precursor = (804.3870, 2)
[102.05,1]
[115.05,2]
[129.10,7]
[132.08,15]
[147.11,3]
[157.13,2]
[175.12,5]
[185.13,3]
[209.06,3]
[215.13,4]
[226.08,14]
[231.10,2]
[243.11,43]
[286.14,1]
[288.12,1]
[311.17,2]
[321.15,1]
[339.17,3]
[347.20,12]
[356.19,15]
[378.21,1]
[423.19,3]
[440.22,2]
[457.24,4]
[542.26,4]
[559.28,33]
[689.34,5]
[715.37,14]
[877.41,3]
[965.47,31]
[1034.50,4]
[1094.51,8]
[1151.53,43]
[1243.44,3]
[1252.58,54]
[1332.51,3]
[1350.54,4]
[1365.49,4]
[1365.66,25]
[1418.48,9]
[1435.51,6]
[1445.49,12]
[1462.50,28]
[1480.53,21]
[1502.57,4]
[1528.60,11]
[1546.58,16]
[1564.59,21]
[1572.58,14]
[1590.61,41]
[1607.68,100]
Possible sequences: {"NQLTGEYSGVPDTAR": 0.99}
Formula: C67H106N20O26 | Matched intensity: 46% | Bond coverage: 9 of 14 | Order not fixed by the main ion series: N1-Q2, Y7-S8, G9-V10, P11-D12, T13-A14
Identified fragments: 175.12 = y1; 226.08 = b2-17; 243.11 = b2; 288.12 = int TGE; 339.17 = b3-17; 347.20 = y3; 356.19 = b3; 440.22 = b4-17; 457.24 = b4; 542.26 = y5-17; 559.28 = y5; 715.37 = y7; 965.47 = y9; 1094.51 = y10; 1151.53 = y11; 1252.58 = y12; 1365.66 = y13

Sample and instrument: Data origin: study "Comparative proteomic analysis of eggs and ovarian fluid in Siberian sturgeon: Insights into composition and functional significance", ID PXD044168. The sample analysed here came from Acipenser baerii. Digestion: trypsin. Instrument used: Orbitrap Exploris 480.